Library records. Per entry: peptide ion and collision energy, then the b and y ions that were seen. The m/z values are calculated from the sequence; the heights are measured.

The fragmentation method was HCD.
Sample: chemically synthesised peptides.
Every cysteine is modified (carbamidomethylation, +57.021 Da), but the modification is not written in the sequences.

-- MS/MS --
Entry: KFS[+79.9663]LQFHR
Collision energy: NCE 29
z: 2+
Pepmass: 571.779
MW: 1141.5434
Mass  Int.  assignment
968.439  15  b7
867.387  40  y6
700.389  100  y5
587.305  50  y4
459.246  73  y3
434.197  12  y6++
312.178  23  y2
276.171  88  b2
175.119  94  y1

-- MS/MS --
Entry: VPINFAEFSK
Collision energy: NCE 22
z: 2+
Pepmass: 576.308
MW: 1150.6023
Mass  Int.  assignment
1052.541  6  y9
955.488  14  y8
842.404  13  y7
771.404  2  b7
728.361  5  y6
581.293  4  y5
571.324  2  b5
526.774  100  y9++
510.256  1  y4
478.248  3  y8++
424.255  2  b4
381.213  3  y3
310.213  4  b3
234.145  2  y2
197.128  9  b2
147.113  2  y1

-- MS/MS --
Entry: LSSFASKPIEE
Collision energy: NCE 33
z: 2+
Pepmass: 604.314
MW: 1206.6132
Mass  Int.  assignment
1094.536  18  y10
1060.567  3  b10
1007.504  26  y9
931.525  5  b9
920.472  21  y8
818.441  4  b8
773.404  73  y7
721.388  3  b7
702.367  51  y6
615.335  23  y5
593.293  2  b6
506.261  4  b5
504.256  2  y9++
487.240  100  y4
460.740  3  y8++
435.224  2  b4
390.187  3  y3
387.206  1  y7++
277.103  18  y2
201.123  57  b2
148.060  43  y1